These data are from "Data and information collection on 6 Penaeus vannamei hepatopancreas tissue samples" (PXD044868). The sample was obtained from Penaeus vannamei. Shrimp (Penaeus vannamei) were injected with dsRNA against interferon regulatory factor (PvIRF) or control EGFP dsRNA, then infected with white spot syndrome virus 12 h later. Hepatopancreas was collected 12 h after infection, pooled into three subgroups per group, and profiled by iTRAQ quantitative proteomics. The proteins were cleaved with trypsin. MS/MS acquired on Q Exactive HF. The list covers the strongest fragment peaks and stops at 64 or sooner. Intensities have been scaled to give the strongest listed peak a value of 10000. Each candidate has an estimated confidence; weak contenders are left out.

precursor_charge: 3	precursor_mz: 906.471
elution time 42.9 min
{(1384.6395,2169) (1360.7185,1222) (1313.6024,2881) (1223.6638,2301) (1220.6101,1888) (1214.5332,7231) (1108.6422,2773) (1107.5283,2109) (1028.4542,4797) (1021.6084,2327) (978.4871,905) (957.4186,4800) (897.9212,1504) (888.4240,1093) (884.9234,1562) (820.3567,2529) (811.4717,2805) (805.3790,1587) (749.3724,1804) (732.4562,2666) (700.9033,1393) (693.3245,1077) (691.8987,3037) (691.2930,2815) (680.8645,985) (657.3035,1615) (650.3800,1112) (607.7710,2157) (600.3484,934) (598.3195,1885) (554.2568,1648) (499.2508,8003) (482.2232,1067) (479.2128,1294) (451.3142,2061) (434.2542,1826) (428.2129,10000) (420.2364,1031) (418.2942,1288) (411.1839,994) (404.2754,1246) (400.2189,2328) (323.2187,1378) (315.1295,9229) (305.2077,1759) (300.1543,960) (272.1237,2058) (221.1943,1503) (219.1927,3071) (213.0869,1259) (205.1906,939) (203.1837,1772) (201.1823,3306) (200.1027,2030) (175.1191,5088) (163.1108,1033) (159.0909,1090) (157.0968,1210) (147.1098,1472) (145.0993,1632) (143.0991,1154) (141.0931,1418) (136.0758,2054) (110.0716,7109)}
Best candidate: (+304.21)-EGETWAELHHDSPLPPSLLER
Est. probability: 0.99
Modified residues: an iTRAQ 8-plex tag on the N-terminus; Chemical formula: C114[13C]7H185N32[15N]O38; Theoretical neutral mass: 2716.3763 Da; Share of listed intensity explained: 24%; Cleavages seen: 10 of 20; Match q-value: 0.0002; Taxon: Penaeus vannamei; Order taken from the database: G2-A6, P13-L14, P15-E20
Peak assignments: y1 +R at 175.1191, y7 at 811.4717, y9 +PL at 1021.6084, y10 +S at 1108.6422, y11 +D at 1223.6638, y12 +H at 1360.7185, y12²⁺ at 680.8645, b1 +(+304.21)-E at 434.2542, b6 at 978.4871, b7 +E at 1107.5283, b8 +L at 1220.6101, b11²⁺ +HHD at 805.3790, y3-NH3 at 400.2189, b13-H2O²⁺ at 888.4240, imm(H) at 110.0716, imm(W) at 159.0909